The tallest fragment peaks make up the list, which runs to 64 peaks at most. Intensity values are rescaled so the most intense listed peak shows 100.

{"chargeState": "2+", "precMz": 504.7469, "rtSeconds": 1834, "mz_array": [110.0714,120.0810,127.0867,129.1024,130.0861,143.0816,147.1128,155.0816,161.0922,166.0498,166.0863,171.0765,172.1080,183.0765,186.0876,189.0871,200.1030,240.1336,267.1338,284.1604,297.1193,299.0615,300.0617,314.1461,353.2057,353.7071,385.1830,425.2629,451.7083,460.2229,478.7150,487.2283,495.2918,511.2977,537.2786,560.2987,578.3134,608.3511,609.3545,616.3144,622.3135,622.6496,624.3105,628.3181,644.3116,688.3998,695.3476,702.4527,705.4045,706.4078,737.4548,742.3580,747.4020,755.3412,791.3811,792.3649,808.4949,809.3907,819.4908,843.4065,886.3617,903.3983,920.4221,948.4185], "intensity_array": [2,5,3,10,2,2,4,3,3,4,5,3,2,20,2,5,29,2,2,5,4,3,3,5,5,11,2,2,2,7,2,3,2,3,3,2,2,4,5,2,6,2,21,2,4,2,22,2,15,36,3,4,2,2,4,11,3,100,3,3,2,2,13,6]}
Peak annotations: 166.09 is y1 +F, 267.13 is y2 +T, 537.28 is y4 +RN, 624.31 is y5 +S, 695.35 is y6 +A, 809.39 is y7 +N, 200.10 is b2 +AQ, 314.15 is b3 +N, 385.18 is b4 +A, 628.32 is b6 +SR, 742.36 is b7 +N, 843.41 is b8 +T, 791.38 is y7-18, 792.36 is y7-17, 920.42 is y8-17, 460.22 is y8-18(2+), 183.08 is b2-17, 297.12 is b3-17, 172.11 is a2, 186.09 is NA internal, 120.08 is Imm-F
What it could be:
1. AQNASRNTF	99%
Modified residues: none; Formula: C41H65N15O15; Calculated mass: 1007.4785 Da; Precursor error: +0.8 ppm; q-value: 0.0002; Measured neutral mass: 1007.479 Da; Residues whose order the peaks leave open: A1-Q2

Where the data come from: Sample source (organism): Homo sapiens. Experimental condition: extract: HLA-I bound peptides (immunoprecipitation). Proteolytic digestion was not part of the sample preparation. Acquisition: HCD on Orbitrap Fusion Lumos.